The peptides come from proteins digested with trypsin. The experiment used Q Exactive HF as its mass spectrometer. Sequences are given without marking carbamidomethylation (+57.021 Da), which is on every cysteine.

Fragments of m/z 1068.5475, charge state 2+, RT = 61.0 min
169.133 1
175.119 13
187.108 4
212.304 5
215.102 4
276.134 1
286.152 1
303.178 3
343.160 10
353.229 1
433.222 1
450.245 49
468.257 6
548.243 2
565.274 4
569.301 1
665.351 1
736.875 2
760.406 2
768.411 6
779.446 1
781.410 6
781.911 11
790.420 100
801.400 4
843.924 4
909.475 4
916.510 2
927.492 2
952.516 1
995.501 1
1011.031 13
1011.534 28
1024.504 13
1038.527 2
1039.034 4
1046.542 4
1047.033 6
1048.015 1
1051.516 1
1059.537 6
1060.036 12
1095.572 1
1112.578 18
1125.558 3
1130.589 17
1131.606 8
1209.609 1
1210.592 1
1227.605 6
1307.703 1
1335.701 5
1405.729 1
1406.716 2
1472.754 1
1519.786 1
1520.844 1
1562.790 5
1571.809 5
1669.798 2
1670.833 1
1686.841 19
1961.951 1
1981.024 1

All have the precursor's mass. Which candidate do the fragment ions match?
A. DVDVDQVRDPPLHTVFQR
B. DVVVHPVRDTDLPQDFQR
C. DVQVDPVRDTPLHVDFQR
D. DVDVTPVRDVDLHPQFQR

Select C (DVQVDPVRDTPLHVDFQR). The counts of b and y ions that match are 8 for A, 10 for B, 22 for C and 8 for D.

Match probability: 0.99
Annotated peaks: 175.119: y1 | 303.178: y2 | 450.245: y3 | 565.274: y4 | 801.400: y6 | 1011.534: y8 | 1112.578: y9 | 1227.605: y10 | 790.420: y13^2+ | 1011.031: y17^2+ | 215.102: b2 | 343.160: b3 | 909.475: b8 | 1024.504: b9 | 1125.558: b10 | 1335.701: b12 | 1472.754: b13 | 736.875: b13^2+ | 1571.809: b14 | 1686.841: b15 | 843.924: b15^2+ | 1961.951: b17 | 286.152: y2-NH3 | 433.222: y3-NH3 | 548.243: y4-NH3 | 1209.609: y10-H2O | 1210.592: y10-NH3 | 1562.790: y13-NH3 | 781.410: y13-H2O^2+ | 781.911: y13-NH3^2+ | 1669.798: b15-NH3 | 187.108: a2 | 1059.537: precursor-H2O^2+ | 1060.036: precursor-NH3^2+ | 276.134: internal-FQ | 353.229: internal-PVR | 468.257: internal-DPVR | 569.301: internal-PVRDT